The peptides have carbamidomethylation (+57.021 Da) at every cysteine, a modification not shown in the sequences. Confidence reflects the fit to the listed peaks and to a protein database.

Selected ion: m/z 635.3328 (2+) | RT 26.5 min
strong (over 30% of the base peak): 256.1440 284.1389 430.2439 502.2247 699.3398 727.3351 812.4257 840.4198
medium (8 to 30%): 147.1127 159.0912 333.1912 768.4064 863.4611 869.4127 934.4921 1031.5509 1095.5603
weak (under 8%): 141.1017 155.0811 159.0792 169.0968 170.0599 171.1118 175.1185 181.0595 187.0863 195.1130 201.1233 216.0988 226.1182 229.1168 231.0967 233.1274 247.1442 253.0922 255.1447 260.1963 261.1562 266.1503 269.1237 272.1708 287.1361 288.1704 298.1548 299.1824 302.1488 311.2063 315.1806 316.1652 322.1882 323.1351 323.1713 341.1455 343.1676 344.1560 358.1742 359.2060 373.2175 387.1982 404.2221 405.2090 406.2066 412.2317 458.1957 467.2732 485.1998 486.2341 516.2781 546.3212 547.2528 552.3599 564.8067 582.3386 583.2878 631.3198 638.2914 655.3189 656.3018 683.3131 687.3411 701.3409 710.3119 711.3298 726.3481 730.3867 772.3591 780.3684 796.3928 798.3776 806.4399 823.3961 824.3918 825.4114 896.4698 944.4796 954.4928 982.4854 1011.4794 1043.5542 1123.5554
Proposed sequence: TERDPGAIPWK (99%)
Monoisotopic mass: 1268.6513 Da | Precursor mass error: -0.2 ppm | Intensity explained: 57% | Backbone bonds with an ion: 8 of 10 | Species: Madurella mycetomatis | Neutral mass: 1268.651 Da | Specificity: one end was not made by the enzyme | Residues whose order the peaks leave open: T1-E2, P5-G6
Assigned peaks:
812.43  a8+
727.34  b7+
840.42  b8+
430.24  y3+
699.34  a7+
502.22  b4+
333.19  y2+
147.11  y1+
1095.56  a10+
159.09  W immonium
656.30  b6+
387.20  b3+
226.12  int PGA
316.17  y2-NH3+
710.31  b7-NH3+
315.18  y2-H2O+
485.20  b4-NH3+
1123.56  b10+
412.23  y3-H2O+
823.40  b8-NH3+
341.15  int DPGA
231.10  b2+
359.21  a3+
638.29  b6-H2O+

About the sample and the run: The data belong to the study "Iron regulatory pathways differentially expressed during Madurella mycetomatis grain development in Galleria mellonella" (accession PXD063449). Derived from Madurella mycetomatis. Recorded for this sample: strain: MM55; material: mycelia; treatment: iron limitation; time: 7 days; medium: iron-deplete yeast nitrogen base with glucose and glutamine, pH 6.5; extract: SDS lysate, FASP tryptic digest. Digestion: trypsin. Mass spectrometer: Q Exactive. Fragmentation method: HCD.